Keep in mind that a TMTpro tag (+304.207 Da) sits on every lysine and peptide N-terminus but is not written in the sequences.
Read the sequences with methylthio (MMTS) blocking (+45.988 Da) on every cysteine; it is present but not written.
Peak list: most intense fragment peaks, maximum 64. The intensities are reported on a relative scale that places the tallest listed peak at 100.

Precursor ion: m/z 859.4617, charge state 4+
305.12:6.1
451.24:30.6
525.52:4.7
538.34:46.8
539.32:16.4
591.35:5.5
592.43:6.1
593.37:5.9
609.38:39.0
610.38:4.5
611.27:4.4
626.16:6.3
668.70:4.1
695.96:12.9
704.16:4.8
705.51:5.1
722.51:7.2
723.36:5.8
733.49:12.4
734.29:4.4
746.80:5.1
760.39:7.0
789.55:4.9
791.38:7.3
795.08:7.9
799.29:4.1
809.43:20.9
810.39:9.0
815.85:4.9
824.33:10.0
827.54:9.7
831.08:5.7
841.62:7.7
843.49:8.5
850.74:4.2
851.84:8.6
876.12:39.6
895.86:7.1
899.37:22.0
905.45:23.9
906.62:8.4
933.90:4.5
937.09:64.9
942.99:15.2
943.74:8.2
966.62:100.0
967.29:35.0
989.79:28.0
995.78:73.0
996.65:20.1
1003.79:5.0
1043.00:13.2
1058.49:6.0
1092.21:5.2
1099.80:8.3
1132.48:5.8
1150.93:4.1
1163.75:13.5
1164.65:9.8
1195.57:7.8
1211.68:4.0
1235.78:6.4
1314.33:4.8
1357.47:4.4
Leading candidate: GHYEVTGSDDETGKLQGSGVSLASK (prob. 99%)
Modified residues: only the fixed ones; Formula: C129[13C]21H243N33[15N]6O51; Error: +0.9 ppm; Matched intensity: 59%; Bonds covered: 11 of 24; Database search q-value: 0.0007; Protein: Neuroblast differentiation-associated protein AHNAK (AHNAK, Q09666); Position in protein: 5834-5858
Annotated peaks: 966.62 (b23+++); 995.78 (b24+++); 538.34 (y2); 876.12 (b20+++); 609.38 (y3); 451.24 (y1); 905.45 (b21+++); 809.43 (y5); 539.32 (y2 iso1); 942.99 (b22+++); 1163.75 (b16++); 1043.00 (b14++); 695.96 (b14+++); 733.49 (b15+++); 824.33 (b18+++); 810.39 (y5 iso1); 1099.80 (b15++); 791.38 (b4); 722.51 (y4); 1235.78 (b18++); 305.12 (y3++); 591.35 (y3-H2O); 705.51 (y4-NH3); 610.38 (y3 iso1); 1150.93 (y17++)

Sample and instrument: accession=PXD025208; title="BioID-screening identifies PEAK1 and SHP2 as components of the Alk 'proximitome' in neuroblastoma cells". Organism: Homo sapiens. Sample conditions: strain: neuroblastoma cell line expressing inducible ALK-BirA*; material: cells; extract: streptavidin pull-down of biotinylated proteins. The proteins were cleaved with trypsin. Instrument: Orbitrap Fusion Lumos (fragmentation by CID). Fragment masses are of low resolution, good to about 0.5 m/z.